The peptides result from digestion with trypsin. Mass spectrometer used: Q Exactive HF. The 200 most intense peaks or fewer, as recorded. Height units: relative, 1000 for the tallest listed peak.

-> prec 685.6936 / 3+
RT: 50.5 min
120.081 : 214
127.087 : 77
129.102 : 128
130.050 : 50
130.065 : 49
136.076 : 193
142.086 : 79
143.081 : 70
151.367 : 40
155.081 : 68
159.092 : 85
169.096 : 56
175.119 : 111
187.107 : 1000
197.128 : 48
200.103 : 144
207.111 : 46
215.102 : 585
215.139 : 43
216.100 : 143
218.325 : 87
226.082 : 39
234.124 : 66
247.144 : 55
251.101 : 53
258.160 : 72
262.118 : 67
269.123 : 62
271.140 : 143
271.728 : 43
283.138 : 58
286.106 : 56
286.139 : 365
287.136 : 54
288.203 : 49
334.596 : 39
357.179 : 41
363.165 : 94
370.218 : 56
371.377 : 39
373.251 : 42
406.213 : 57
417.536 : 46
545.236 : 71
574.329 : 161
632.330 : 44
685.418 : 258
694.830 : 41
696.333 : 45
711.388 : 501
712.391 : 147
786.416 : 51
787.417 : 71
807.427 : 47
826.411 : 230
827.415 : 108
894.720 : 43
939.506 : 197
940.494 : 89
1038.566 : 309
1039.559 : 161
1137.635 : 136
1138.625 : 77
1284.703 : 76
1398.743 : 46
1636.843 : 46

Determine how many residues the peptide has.
It has 19 residues.

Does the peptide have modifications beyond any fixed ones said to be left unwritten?
Negative.

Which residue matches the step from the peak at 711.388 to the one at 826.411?
The residue mass of aspartate (D) is 115.027, which matches the gap of 115.023.

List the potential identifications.
- DVAAQATNFVVIDHGQTLR, very high

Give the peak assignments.
  175.119 y1
  288.203 y2
  574.329 y5
  711.388 y6
  826.411 y7
  939.506 y8
  1038.566 y9
  1137.635 y10
  1284.703 y11
  1398.743 y12
  215.102 b2
  286.139 b3
  357.179 b4
  187.107 a2
  143.081 internal-AA
  197.128 internal-TL-H2O
  200.103 internal-AQ
  215.139 internal-TL
  234.124 internal-NF-CO
  247.144 internal-FV
  262.118 internal-NF
  269.123 internal-ATN-H2O
  271.140 internal-AAQ
  287.136 internal-ATN
  363.165 internal-TNF
  120.081 Imm-F
  712.391 y6 13C
  827.415 y7 13C

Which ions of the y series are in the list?
y1, y2, y5, y6, y7, y8, y9, y10, y11 and y12.

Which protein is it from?
Tripeptidyl-peptidase sed3 (sed3, Q70GH4, Aspergillus fumigatus), residues 476 to 494; number of other genes with the same peptide: 3.